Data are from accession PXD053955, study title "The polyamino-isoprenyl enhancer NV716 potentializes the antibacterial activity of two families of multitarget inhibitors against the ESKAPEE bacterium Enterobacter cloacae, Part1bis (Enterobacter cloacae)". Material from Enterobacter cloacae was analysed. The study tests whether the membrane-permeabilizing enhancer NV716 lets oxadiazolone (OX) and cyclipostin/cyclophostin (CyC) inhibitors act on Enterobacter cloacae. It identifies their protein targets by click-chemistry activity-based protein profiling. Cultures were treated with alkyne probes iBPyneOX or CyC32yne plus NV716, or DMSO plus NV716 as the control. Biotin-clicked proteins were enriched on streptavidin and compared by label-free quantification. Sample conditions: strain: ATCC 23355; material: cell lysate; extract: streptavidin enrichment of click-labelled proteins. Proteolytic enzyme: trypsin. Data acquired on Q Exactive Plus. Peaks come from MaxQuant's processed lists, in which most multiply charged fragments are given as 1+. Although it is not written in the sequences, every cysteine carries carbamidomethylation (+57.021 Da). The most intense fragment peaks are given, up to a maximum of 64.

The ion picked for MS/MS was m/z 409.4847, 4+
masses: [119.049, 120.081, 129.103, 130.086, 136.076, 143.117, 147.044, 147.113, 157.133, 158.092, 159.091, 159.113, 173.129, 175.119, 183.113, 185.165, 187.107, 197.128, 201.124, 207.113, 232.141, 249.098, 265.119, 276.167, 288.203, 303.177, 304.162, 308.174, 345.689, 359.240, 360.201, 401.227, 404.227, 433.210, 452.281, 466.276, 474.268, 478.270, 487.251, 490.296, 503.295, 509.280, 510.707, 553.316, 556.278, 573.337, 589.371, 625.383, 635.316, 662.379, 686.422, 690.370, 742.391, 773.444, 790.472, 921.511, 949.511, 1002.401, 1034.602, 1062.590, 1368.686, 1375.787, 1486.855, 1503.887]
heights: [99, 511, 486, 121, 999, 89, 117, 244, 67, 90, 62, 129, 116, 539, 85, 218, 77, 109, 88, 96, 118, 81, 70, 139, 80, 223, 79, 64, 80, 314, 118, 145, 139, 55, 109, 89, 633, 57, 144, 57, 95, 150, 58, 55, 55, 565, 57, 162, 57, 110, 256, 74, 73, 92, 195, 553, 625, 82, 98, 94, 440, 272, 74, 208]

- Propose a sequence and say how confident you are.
  MKERPIGHLVDALR, high

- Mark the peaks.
  474.268 -> y4, 949.511 -> b8, 573.337 -> y5, 921.511 -> a8, 175.119 -> y1, 359.240 -> y3, 1375.787 -> y12, 686.422 -> y6, 1503.887 -> y13, 1034.602 -> a9, 1062.590 -> b9, 158.092 -> y1-NH3, 288.203 -> y2, 1486.855 -> y13-NH3, 308.174 -> int. IGH

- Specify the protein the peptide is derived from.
  3-phosphoshikimate 1-carboxyvinyltransferase (aroA, A0AAW6S159), residues 121 to 134.

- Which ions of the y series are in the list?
  y1, y2, y3, y4, y5, y6, y12 and y13.

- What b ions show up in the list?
  b8 and b9.